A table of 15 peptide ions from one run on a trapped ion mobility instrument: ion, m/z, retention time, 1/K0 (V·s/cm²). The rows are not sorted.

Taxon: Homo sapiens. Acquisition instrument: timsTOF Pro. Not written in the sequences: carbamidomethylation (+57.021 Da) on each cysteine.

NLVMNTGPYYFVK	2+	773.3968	69.8	1.032
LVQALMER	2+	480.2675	39.9	0.829
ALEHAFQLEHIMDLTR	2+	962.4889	70.5	1.186
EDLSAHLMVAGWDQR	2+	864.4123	63.8	1.101
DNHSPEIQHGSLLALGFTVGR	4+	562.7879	69.7	0.852
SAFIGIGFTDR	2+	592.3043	65.7	0.921
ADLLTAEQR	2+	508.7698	34.0	0.862
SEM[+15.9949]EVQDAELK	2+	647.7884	28.9	0.948
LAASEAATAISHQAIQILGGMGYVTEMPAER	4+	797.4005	101.9	1.038
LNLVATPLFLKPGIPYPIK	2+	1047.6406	92.0	1.284
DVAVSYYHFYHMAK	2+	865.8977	51.5	1.150
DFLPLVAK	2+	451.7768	66.9	0.813
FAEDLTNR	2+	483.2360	33.2	0.833
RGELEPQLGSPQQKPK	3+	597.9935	26.7	0.900
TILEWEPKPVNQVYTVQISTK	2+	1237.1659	73.2	1.334